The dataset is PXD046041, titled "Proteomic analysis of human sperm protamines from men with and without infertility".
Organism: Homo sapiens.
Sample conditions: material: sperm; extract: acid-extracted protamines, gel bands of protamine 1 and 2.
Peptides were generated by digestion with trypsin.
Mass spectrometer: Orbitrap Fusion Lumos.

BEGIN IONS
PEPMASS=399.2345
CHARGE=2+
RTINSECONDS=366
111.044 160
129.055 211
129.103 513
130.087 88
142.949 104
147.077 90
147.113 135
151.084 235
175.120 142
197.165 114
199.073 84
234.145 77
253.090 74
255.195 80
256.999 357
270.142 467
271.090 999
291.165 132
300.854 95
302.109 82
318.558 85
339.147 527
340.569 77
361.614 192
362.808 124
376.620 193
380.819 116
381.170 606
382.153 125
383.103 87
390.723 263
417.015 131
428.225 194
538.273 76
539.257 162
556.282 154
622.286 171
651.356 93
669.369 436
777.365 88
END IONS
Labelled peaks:
ion	m/z
y1 +K	147.113
y2 +S	234.145
y3 +G	291.165
y4 +H	428.225
y5 +Q	556.282
y6 +L	669.369
b6	651.356
y1-H2O	129.103
y1-NH3	130.087
y5-H2O	538.273
y5-NH3	539.257
p-NH3++	390.723
Interpretation: KLQHGSK
Chance of being right: 99%
Mods: none
Formula: C34H60N12O10
Calculated monoisotopic mass: 796.4555 Da
Precursor error: -1.4 ppm
Protein's organism: Homo sapiens
Neutral mass: 796.454 Da
Specificity: one end was not made by the enzyme